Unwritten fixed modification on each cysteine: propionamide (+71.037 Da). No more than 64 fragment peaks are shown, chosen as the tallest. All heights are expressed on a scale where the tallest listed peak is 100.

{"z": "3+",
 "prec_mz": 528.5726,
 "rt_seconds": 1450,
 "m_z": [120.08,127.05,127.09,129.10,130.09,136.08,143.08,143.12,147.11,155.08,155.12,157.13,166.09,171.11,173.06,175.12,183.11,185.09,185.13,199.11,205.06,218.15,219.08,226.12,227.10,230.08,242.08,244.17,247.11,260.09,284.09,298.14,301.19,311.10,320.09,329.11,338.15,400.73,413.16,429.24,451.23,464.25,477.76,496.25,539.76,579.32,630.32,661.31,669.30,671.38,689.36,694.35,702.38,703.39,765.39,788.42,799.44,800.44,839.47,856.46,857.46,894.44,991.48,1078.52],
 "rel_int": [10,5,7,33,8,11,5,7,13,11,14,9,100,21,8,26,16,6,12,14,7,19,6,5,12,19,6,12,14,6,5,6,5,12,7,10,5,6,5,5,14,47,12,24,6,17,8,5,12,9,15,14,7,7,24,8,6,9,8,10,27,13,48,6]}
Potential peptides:
- VM(ox)GDSSPEADKLM(diox)R | 90%
Mods: oxidation on M2 and dioxidation on M13; Mass error: -0.5 ppm; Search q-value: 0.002; Neutral mass: 1582.696 Da
Peak annotations:
ion	m/z
y8	991.48
y1	175.12
y8^2	496.25
y6	765.39
y4	579.32
b2-CH4SO	183.11
y5	694.35
b2	247.11
y3	451.23
y7	894.44
y12^2	669.30
M(ox)GD internal	320.09
PEA internal	298.14
GDS-H2O internal	242.08
GDS internal	260.09
y9^2	539.76
y9	1078.52
PEAD internal	413.16
y2	338.15
y3^2	226.12

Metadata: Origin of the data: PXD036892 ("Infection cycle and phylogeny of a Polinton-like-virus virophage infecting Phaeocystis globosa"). Viral lysates: SDS lysis, SDS-PAGE and in-gel trypsin digestion, 60 min gradient. Cells: SDS lysis, bead beating and sonication, S-Trap in-solution trypsin digestion, 120 min gradient. Nano-LC-MS/MS on Q Exactive Plus or HF, positive mode, data-dependent HCD. The sample: method: Q Exactive HF. Digestion: trypsin. Spectra were acquired by HCD fragmentation.